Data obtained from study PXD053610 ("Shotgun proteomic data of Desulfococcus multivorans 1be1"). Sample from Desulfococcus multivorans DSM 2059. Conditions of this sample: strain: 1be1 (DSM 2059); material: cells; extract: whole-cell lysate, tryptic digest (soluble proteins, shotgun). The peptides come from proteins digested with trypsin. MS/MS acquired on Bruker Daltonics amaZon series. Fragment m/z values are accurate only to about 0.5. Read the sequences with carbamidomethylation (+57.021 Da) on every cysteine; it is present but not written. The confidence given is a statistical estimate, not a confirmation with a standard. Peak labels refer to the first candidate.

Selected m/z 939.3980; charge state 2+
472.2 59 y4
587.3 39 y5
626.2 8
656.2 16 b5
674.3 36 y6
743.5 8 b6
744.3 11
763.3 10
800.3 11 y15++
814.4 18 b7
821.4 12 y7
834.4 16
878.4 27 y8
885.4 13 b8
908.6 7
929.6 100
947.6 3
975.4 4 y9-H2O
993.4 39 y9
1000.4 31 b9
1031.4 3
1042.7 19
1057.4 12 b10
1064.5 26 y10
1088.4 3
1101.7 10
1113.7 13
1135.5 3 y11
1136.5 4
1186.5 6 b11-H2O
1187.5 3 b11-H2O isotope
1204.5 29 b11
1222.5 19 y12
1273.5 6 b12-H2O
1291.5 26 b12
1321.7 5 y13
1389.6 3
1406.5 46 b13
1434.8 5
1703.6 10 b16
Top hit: FMYDVSAADGFSDPAER - secure
Chemical formula: C82H116N20O29S; Precursor mass error: -6.6 ppm; Explained intensity: 70%; Cleavages seen: 12 of 16; Species: Desulfococcus multivorans; Observed mass: 1876.781 Da; Order not shown by the fragments: F1-M2, Y3-D4, P14-E16